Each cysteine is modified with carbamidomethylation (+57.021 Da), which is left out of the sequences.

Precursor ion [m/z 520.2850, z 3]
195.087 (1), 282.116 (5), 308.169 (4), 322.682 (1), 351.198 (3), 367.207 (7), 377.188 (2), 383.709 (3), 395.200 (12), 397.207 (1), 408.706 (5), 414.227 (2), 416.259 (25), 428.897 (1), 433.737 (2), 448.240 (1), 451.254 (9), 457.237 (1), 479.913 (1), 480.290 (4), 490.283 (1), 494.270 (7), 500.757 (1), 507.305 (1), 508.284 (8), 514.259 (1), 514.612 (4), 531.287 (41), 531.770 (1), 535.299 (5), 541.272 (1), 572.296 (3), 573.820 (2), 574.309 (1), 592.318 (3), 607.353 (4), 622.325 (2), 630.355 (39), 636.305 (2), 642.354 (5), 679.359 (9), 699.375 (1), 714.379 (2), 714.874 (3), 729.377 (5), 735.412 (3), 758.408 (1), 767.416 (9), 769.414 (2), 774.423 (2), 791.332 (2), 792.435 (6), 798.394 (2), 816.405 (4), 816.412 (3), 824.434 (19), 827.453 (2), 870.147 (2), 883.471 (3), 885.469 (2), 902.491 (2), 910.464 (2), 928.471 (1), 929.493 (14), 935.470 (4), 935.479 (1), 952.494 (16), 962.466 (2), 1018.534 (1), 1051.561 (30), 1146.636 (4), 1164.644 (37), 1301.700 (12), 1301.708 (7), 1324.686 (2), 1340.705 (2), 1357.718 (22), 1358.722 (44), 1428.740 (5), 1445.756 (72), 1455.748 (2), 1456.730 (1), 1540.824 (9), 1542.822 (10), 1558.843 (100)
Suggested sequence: LSGHLVQGHVDGLAR
Probability correct: 99%
Calculated monoisotopic mass: 1557.8376 Da
Error: -2.8 ppm
Intensity explained: 77%
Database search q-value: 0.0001
Protein match: Riboflavin synthase (CCNA_00930, A0A0H3C6P4)
Position in protein: 93-107
Measured neutral mass: 1557.833 Da
Annotation:
416.259,y4+
531.287,y5+
630.355,y6+
767.416,y7+
824.434,y8+
952.494,y9+
1051.561,y10+
1164.644,y11+
1301.708,y12+
1358.722,y13+
1445.756,y14+
395.200,b4+
508.284,b5+
607.353,b6+
735.412,b7+
792.435,b8+
929.493,b9+
572.296,b11++
514.259,y5-NH3+
935.470,y9-NH3+
1146.636,y11-H2O+
573.820,y11-H2O++
574.309,y11-NH3++
642.354,y12-H2O++
1340.705,y13-H2O+
1428.740,y14-NH3+
714.379,y14-H2O++
714.874,y14-NH3++
377.188,b4-H2O+
774.423,b8-H2O+
367.207,a4+
480.290,a5+
514.612,prec-NH3+++
1558.843,prec+
195.087,internal GH
282.116,internal SGH
308.169,internal GHL

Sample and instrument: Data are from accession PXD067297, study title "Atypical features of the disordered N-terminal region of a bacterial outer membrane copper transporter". The sample analysed here came from Caulobacter vibrioides NA1000. The sample: strain: NA1000; medium: PYE. Protein digestion was performed with trypsin. What were the spectra measured on? timsTOF Pro.